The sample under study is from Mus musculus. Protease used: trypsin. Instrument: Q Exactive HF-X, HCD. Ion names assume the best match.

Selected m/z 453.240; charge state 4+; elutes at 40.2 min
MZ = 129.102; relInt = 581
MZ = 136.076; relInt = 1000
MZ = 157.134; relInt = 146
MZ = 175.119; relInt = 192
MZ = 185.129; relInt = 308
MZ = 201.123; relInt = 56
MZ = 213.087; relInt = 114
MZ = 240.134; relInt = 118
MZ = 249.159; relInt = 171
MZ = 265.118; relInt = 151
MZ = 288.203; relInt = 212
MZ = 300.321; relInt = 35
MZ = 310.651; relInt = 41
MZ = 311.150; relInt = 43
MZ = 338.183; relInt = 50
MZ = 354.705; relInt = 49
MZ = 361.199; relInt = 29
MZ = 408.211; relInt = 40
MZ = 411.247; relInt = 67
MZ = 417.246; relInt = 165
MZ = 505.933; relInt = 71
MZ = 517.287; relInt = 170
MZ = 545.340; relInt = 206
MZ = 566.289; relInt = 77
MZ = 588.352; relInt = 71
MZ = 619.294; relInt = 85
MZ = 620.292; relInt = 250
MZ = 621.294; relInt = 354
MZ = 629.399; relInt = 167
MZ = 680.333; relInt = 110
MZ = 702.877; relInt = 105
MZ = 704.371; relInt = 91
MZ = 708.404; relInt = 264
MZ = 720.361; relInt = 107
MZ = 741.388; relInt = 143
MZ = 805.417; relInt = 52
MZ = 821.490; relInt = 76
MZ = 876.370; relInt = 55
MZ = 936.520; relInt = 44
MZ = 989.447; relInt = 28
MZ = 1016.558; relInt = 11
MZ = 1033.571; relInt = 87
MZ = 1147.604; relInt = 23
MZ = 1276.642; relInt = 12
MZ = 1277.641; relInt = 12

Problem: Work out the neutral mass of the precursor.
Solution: Subtract 1.00728 from the m/z and multiply the result by 4: 1808.931 Da.

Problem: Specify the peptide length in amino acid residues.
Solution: Its length is 14 residues.

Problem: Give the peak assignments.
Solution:
136.08	imm Y
175.12	y1
213.09	internal PD
249.16	a2
288.20	y2
354.71	y5++
411.25	y6++
417.25	y3
517.29	y8++
545.34	y4
566.29	y13+++
702.88	y11++
708.40	y5
821.49	y6
936.52	y7
1033.57	y8
1147.60	y9
1276.64	y10
1277.64	y10 isotope

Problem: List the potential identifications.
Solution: LYEKENPDIYKELR
Chance of being right: 99%
Competing matches: none

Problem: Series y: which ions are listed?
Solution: y1, y2, y3, y4, y5, y6, y7, y8, y9, y10, y11 and y13.

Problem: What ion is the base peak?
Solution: That's imm Y at m/z 136.076, in other words the immonium ion of tyrosine.

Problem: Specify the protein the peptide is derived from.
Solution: WW domain-binding protein 11 (Wbp11, Q923D5), residues 95 to 108.